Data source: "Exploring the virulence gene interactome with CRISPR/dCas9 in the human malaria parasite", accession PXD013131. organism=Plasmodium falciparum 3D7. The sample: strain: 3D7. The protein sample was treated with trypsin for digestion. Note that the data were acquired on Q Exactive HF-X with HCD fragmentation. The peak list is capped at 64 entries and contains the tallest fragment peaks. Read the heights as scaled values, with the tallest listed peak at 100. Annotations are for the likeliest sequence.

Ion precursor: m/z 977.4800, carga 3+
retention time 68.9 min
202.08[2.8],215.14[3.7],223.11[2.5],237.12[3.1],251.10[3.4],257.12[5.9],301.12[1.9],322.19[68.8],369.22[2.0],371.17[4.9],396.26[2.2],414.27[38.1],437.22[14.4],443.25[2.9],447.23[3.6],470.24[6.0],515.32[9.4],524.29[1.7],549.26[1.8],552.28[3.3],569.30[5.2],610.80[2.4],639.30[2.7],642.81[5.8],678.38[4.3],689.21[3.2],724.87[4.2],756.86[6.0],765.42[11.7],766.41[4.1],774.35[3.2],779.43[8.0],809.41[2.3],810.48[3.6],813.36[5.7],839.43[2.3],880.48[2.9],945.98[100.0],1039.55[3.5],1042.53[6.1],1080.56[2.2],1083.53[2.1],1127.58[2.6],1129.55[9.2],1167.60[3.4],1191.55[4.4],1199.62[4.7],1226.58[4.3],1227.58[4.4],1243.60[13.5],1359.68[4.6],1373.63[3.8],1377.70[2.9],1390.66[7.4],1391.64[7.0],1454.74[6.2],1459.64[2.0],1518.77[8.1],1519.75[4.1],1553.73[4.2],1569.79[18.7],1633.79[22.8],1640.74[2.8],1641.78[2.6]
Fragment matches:
414.27,y4
515.32,y5 +T
678.38,y6 +Y
765.42,y7 +S
1042.53,y9 +NY
1129.55,y10 +S
1243.60,y11 +N
1390.66,y12 +F
1553.73,y13 +Y
1640.74,y14 +S
257.12,b3 +NAA
371.17,b4 +N
470.24,b5 +V
569.30,b6 +V
810.48,b8 +KI
1377.70,b13
396.26,y4-H2O
1226.58,y11-NH3
1373.63,y12-NH3
552.28,b6-NH3
1359.68,b13-H2O
1227.58,y11-NH3 isotope
Peptide: NAANVVKIETSYSYFNSNYSYTPGLK - 0.99
Molecular formula: C133H196N32O43
Theoretical neutral mass: 2929.4134 Da
Share of listed intensity explained: 30%
Protein match: DNA/RNA-binding protein ALBA4 (ALBA4, A0A5K1K8Y8)
Residues: 74-99
Measured neutral mass: 2929.418 Da